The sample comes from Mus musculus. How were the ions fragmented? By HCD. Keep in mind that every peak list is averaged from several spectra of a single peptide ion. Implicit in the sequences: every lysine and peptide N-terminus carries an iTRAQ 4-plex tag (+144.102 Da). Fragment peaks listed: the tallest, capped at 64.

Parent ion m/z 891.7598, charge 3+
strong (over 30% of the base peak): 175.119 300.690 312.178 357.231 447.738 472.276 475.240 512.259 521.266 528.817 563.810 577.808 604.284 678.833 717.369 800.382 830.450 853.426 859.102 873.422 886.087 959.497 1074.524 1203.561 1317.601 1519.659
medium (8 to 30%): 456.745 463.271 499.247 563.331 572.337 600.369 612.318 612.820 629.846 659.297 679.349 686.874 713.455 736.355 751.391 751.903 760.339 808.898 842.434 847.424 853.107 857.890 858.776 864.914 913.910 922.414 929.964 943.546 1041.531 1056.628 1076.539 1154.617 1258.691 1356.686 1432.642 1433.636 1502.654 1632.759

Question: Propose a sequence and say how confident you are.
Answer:
  KNS(+79.97)ITEISDNEDELLEYHR 0.99

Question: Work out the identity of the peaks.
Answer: 175.119 = y1, 312.178 = y2, 475.240 = y3, 604.284 = y4, 717.369 = y5, 830.450 = y6, 959.497 = y7, 1074.524 = y8, 1203.561 = y9, 1317.601 = y10, 659.297 = y10++, 1432.642 = y11, 1519.659 = y12, 760.339 = y12++, 1632.759 = y13, 456.745 = b5++, 1041.531 = b6, 521.266 = b6++, 1154.617 = b7, 577.808 = b7++, 1356.686 = b9, 678.833 = b9++, 800.382 = b11++, 857.890 = b12++, 922.414 = b13++, 1502.654 = y12-NH3, 600.369 = b3-H3PO4, 300.690 = b3-H3PO4++, 713.455 = b4-H3PO4, 357.231 = b4-H3PO4++, 447.738 = b5-H2O++, 943.546 = b6-H3PO4, 472.276 = b6-H3PO4++, 512.259 = b6-H2O++, 1056.628 = b7-H3PO4, 528.817 = b7-H3PO4++, 572.337 = b8-H3PO4++, 612.318 = b8-H2O++, 612.820 = b8-NH3++, 1258.691 = b9-H3PO4, 629.846 = b9-H3PO4++, 686.874 = b10-H3PO4++, 751.391 = b11-H3PO4++, 808.898 = b12-H3PO4++, 873.422 = b13-H3PO4++, 913.910 = b13-NH3++, 929.964 = b14-H3PO4++, 859.102 = prec-H3PO4+++, 886.087 = prec-NH3+++, 751.903 = b11-H3PO4++ isotope, 1433.636 = y11 isotope